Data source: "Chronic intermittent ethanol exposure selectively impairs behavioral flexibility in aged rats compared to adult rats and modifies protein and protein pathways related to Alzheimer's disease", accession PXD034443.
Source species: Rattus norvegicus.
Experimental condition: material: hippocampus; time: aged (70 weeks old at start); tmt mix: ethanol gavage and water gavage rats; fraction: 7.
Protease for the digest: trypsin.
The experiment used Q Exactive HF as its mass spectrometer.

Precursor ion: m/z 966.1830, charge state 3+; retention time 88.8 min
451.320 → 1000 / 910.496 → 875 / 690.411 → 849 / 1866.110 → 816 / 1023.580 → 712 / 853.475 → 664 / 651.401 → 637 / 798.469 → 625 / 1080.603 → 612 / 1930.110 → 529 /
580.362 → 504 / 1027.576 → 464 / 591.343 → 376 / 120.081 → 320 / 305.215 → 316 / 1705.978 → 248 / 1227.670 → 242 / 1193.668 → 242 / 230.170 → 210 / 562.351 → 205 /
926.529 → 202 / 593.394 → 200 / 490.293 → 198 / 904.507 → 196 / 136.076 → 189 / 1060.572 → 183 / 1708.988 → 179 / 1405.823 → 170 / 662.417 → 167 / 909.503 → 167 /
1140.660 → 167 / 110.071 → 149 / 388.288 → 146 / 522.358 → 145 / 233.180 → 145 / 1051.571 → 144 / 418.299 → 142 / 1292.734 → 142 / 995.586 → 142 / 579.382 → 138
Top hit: [+304.2071]-ANTVYGLGFGSEQQLTQFAEK[+304.2071] 99%
Share of listed intensity explained: 70%
Source protein: Homer protein homolog 3 (Homer3, Q9Z2X5)
Residues: 85-105
Taxon: Rattus norvegicus
Peaks accounted for: {"451.320": "y1+", "580.362": "y2+", "651.401": "y3+", "798.469": "y4+", "926.529": "y5+", "1027.576": "y6+", "1140.660": "y7+", "490.293": "b2+", "591.343": "b3+", "690.411": "b4+", "853.475": "b5+", "910.496": "b6+", "1023.580": "b7+", "1080.603": "b8+", "1227.670": "b9+", "562.351": "y2-H2O+", "909.503": "y5-NH3+", "662.417": "a4+", "995.586": "a7+", "120.081": "F immonium", "136.076": "Y immonium", "305.215": "intact tag"}